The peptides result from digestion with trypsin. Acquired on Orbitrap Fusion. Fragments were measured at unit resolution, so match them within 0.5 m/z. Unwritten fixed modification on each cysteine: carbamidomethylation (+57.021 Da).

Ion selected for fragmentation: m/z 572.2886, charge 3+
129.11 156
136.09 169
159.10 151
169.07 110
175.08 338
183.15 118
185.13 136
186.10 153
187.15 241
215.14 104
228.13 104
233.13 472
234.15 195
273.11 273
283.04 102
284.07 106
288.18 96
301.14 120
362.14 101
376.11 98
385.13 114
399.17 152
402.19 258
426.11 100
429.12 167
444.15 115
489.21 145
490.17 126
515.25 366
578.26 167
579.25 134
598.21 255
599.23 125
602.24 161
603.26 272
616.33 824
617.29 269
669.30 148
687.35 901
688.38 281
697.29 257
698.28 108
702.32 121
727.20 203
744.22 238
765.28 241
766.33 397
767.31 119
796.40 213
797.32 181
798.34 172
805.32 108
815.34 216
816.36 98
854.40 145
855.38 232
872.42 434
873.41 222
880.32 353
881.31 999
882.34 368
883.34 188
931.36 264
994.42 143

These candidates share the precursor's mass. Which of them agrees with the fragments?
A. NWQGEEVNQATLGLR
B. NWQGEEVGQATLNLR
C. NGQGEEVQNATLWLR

B = NWQGEEVGQATLNLR.

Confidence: 99%
Ions assigned: y(1) (175.08), y(2) (288.18), y(3) (402.19), y(4) (515.25), y(5) (616.33), y(6) (687.35), y(7) (815.34), y(8) (872.42), b(2) (301.14), b(3) (429.12), b(6) (744.22), y(3)-NH3 (385.13), y(6)-H2O (669.30), y(8)-NH3 (855.38), b(2)-H2O (283.04), b(2)-NH3 (284.07), b(6)-NH3 (727.20), a(2) (273.11), b(5)-NH3 or y(5)-H2O (598.21), W immonium (159.10), y(5)+i (617.29), y(6)+i (688.38), y(7)+i (816.36), y(8)+i (873.41)